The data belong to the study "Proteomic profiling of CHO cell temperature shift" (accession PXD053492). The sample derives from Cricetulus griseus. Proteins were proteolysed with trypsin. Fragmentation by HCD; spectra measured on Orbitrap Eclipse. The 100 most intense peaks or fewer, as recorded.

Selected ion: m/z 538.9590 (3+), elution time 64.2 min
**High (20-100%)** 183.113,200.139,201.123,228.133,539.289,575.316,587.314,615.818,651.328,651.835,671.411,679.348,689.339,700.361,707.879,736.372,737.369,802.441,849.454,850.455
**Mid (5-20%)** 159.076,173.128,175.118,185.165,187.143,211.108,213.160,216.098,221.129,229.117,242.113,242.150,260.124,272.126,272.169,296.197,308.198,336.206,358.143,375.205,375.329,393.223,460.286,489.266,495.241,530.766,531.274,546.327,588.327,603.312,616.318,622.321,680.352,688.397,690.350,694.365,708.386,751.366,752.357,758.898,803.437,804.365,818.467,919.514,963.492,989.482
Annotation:
ion	m/z
a2	173.128
y1	175.118
b2-18	183.113
b2	201.123
internal IAG	242.150
b3-18	296.197
y9^2	495.241
y10^2	530.766
y11^2	587.314
y12^2	615.818
y12^2 M+1	616.318
y13^2	651.328
y13^2 M+1	651.835
y6	689.339
y14^2	707.879
y14^2 M+1	708.386
y7	804.365
y9	989.482
Putative peptide: VTIAGLAGKDPVQCSR (confidence 99%)
Elemental formula: C68H119N21O22S
Mass error: -0.5 ppm
Intensity explained: 28%
Backbone bonds with an ion: 9 of 15
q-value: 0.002
Species: Cricetulus griseus
Observed mass: 1613.855 Da
Residues the ladder does not order: V1-T2, G8-K9, P11-S15